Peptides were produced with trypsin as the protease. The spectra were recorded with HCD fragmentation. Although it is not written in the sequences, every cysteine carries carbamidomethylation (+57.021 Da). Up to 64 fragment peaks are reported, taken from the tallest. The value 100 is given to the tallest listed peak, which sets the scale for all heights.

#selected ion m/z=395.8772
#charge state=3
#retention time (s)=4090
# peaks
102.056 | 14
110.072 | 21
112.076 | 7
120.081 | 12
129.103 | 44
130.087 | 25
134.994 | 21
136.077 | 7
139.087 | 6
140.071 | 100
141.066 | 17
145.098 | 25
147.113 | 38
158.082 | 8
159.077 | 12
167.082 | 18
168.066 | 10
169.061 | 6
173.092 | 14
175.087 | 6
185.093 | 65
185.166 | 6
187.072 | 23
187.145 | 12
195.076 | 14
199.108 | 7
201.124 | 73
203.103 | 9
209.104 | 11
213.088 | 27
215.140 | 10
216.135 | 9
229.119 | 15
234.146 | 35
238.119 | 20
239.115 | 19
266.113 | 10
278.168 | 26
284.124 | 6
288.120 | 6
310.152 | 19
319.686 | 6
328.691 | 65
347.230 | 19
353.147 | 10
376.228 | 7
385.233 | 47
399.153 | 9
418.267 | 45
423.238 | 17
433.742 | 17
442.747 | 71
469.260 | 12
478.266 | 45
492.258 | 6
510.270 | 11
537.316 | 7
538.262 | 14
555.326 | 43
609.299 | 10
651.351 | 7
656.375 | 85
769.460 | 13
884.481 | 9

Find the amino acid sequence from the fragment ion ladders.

The precursor is at m/z 395.8772, its charge is 3+, and its neutral mass is 1184.610 Da.

y series from the C-terminal end, starting value H2O + H+ (19.018):
y1 147.113: +128.095 = K
y2 234.146: +87.033 = S
y3 347.230: +113.084 = L/I
y4 418.267: +71.037 = A
y5 555.326: +137.059 = H
y6 656.375: +101.049 = T
y7 769.460: +113.085 = L/I
y8 884.481: +115.021 = D
Subtracting the last y ion from MH+: 301.14 = a gap of unknown composition

From these steps alone: <301.14>DLTHALSK. L = Leu or Ile.

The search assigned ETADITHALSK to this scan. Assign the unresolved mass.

301.14 = ETA (calculated 301.127)
Whole peptide: calculated 1184.604 Da, measured 1184.610.

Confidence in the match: 99%
Fragment assignments:
a1	102.056
immonium H	110.072
y1-H2O	129.103
y1-NH3	130.087
TA-CO internal	145.098
y1	147.113
AD-CO internal	159.077
TA internal	173.092
AD internal	187.072
IT-CO internal	187.145
y4-NH3²⁺	201.124
a2	203.103
HA internal	209.104
b2-H2O	213.088
IT internal	215.140
y2-H2O	216.135
DI internal	229.119
y2	234.146
TH internal	239.115
y5²⁺	278.168
b3-H2O	284.124
TAD internal	288.120
THA internal	310.152
y6-H2O²⁺	319.686
y6²⁺	328.691
y3	347.230
y7-H2O²⁺	376.228
y7²⁺	385.233
b4-H2O	399.153
y4	418.267
ITHA internal	423.238
y8-H2O²⁺	433.742
y8²⁺	442.747
y9-H2O²⁺	469.260
y9²⁺	478.266
y5-H2O	537.316
y5	555.326
y6	656.375
y7	769.460
y8	884.481